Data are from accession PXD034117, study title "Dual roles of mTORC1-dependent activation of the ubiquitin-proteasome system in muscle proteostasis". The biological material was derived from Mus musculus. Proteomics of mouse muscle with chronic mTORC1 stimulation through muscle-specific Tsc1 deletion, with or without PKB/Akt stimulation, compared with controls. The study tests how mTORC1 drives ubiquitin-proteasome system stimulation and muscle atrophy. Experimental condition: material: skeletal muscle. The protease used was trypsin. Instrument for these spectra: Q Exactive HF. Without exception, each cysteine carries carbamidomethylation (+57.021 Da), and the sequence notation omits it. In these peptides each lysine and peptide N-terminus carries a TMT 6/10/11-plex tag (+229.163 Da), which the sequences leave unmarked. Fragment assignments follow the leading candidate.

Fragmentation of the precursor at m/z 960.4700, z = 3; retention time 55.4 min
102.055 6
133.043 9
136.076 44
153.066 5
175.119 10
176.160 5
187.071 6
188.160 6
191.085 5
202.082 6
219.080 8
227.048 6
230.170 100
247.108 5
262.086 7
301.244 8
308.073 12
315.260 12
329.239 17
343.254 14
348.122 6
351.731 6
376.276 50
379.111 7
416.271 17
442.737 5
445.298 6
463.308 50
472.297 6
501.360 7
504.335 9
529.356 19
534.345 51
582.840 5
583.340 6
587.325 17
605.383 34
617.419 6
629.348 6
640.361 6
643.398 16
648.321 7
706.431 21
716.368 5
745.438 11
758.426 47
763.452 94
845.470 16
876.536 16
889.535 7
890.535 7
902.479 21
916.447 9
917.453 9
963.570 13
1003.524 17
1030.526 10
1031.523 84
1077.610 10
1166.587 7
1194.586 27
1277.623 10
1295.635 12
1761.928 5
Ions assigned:
- imm(E), 102.055
- imm(C(cam)), 133.043
- imm(Y), 136.076
- int GE, 187.071
- int M[+15.9949]A-CO, 191.085
- int NS, 202.082
- int M[+15.9949]A, 219.080
- intact tag, 230.170
- int TC, 262.086
- a1, 301.244
- int CM[+15.9949], 308.073
- b1, 329.239
- int M[+15.9949]AE, 348.122
- y1, 376.276
- int CM[+15.9949]A, 379.111
- b2, 416.271
- y2-H2O, 445.298
- y2, 463.308
- a3, 501.360
- b3, 529.356
- y3, 534.345
- y4, 605.383
- b4, 643.398
- y5, 706.431
- y6-H2O, 745.438
- b5, 758.426
- y6, 763.452
- y7, 876.536
- b7, 902.479
- y8, 963.570
- a8, 1003.524
- b8, 1031.523
- y9, 1077.610
- a9, 1166.587
- b9, 1194.586
- b10-H2O, 1277.623
- b10, 1295.635
Proposed peptides:
1) VSINDSGEYTCM[+15.9949]AENSIGTAASK (99%)
Formula: C113[13C]8H197N29[15N]2O45S2
Theoretical neutral mass: 2878.3730 Da
Explained intensity: 81%
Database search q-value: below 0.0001
Protein's organism: Mus musculus
Measured neutral mass: 2878.388 Da
Order taken from the database: S6-G7, C11-E14
Probably mixed in: IEDEQALGSQLQK [z=2] - b2 472.297, y2 504.335, b3 587.325, y3 617.419, b4 716.368, y6 889.535